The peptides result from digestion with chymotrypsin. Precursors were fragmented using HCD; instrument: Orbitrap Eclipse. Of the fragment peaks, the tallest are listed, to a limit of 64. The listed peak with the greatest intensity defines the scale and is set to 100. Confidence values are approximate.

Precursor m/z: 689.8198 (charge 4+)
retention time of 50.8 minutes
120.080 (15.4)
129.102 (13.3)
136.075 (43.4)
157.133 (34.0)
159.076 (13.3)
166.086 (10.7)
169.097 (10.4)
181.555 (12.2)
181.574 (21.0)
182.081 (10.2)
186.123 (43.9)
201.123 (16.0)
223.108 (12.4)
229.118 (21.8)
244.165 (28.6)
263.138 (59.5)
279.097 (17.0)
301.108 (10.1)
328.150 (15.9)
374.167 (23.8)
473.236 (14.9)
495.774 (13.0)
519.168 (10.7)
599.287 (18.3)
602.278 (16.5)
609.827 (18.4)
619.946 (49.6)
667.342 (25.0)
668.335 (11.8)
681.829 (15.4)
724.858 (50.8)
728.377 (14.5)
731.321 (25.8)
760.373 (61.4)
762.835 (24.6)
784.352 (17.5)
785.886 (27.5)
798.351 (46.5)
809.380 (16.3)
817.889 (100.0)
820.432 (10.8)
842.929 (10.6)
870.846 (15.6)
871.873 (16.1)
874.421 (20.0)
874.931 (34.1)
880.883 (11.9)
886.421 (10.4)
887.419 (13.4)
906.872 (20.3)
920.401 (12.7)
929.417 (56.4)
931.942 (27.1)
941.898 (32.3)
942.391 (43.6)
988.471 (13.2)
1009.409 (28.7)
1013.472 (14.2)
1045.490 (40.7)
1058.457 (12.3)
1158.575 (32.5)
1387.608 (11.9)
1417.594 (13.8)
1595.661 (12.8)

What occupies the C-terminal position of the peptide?
K, lysine.

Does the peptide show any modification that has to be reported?
Yes, this peptide has deamidation on N16 and oxidation on M21.

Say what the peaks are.
y2 (244.165) | y8 2+ (495.774) | y10 2+ (609.827) | y11 2+ (667.342) | y12 2+ (724.858) | y13 2+ (760.373) | y14 2+ (817.889) | y15 2+ (874.421) | y16 2+ (931.942) | y17 2+ (1013.472) | b4 (374.167) | b5 (473.236) | b6 (602.278) | b7 (731.321) | b9 (1009.409) | y1-H2O (129.102) | y13-CH4SO 2+ (728.377) | y14-CH4SO 2+ (785.886) | y14-NH3 2+ (809.380) | immonium Y (136.075)

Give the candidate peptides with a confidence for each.
TSGQVEEYDLDADDIN(+0.98)SRVEM(+15.99)KPK
Confidence: high, 95%

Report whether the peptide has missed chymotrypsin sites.
Yes, 2: after Y8 and L10.

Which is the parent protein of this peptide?
Aquaporin-1 (AQP1, P29972), residues 246 to 269.

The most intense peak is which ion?
That peak, m/z 817.889, is y14 2+: the last 14 residues (DADDINSRVEMKPK), charge 2+.

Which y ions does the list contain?
y2, y8, y10, y11, y12, y13, y14, y15, y16 and y17.